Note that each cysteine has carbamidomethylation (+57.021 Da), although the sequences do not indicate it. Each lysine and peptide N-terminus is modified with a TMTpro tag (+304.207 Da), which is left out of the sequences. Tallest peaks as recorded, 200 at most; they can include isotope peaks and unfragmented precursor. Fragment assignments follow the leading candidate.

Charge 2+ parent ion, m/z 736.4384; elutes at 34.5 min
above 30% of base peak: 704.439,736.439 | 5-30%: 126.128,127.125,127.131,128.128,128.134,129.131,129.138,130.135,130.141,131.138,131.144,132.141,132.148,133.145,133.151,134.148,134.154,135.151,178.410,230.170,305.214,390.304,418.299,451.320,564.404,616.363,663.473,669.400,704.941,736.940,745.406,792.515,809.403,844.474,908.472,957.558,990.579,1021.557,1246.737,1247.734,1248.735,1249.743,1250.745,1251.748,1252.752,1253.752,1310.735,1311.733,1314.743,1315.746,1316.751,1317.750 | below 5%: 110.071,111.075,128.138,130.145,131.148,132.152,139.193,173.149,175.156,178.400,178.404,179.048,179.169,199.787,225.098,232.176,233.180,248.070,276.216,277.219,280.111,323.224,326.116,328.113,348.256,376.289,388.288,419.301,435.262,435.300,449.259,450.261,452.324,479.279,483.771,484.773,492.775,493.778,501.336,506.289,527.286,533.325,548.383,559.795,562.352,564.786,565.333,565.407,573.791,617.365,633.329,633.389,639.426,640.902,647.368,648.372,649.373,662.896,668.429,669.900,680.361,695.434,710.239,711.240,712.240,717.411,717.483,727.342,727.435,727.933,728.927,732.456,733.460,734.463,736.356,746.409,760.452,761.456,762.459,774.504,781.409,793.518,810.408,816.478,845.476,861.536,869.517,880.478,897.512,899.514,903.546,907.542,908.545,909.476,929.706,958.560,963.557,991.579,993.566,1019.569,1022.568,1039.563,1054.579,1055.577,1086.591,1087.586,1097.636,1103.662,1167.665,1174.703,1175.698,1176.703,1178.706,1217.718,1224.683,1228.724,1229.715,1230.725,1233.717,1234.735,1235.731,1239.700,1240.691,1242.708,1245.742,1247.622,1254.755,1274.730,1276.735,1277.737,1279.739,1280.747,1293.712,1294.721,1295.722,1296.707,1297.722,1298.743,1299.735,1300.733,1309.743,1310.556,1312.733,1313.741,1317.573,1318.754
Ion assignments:
451.32,y1
564.40,y2
663.47,y3
792.52,y4
907.54,y5
1054.58,y6
418.30,b1
565.33,b2
680.36,b3
809.40,b4
908.47,b5
1021.56,b6
774.50,y4-H2O
990.58,y6-CH4SO
501.34,b2-CH4SO
616.36,b3-CH4SO
745.41,b4-CH4SO
844.47,b5-CH4SO
957.56,b6-CH4SO
390.30,a1
781.41,a4
880.48,a5
993.57,a6
704.44,p-CH4SO++
727.44,p-H2O++
736.44,p++
305.21,whole tag
126.13,reporter ion
127.13,reporter ion
127.13,reporter ion
128.13,reporter ion
128.13,reporter ion
128.14,reporter ion
129.13,reporter ion
129.14,reporter ion
130.14,reporter ion
130.14,reporter ion
130.15,reporter ion
131.14,reporter ion
131.14,reporter ion
131.15,reporter ion
132.14,reporter ion
132.15,reporter ion
132.15,reporter ion
133.15,reporter ion
133.15,reporter ion
134.15,reporter ion
134.15,reporter ion
135.15,reporter ion
419.30,b1 M+1
452.32,y1 M+1
565.41,y2 M+1
617.37,b3-CH4SO M+1
704.94,p-CH4SO++ M+1
727.93,p-H2O++ M+1
736.94,p++ M+1
746.41,b4-CH4SO M+1
793.52,y4 M+1
810.41,b4 M+1
845.48,b5-CH4SO M+1
908.55,y5 M+1
909.48,b5 M+1
958.56,b6-CH4SO M+1
991.58,y6-CH4SO M+1
1022.57,b6 M+1
1055.58,y6 M+1
Match: LM[Oxidation]DEVIK [0.99]
Mods: oxidation on M2; Chemical formula: C53[13C]14H116N10[15N]4O19S; Calculated mass: 1470.8613 Da; Matched intensity: 68%; Backbone bonds with an ion: 6 of 6; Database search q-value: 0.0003; Protein's organism: Homo sapiens; Observed mass: 1470.862 Da; Order not fixed by the main ion series: none

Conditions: Source species: Homo sapiens. Recorded for this sample: strain: HCT116; material: cell lysate; extract: soluble fraction after 48-58 °C heat gradient; multiplexed treatments: water control, O-acetyl-ADP-ribose, ADP-ribose, nicotinamide, NAD, AMP (1 mM each). For digestion, trypsin was used. Acquisition details: instrument Orbitrap Fusion Lumos, fragmentation HCD.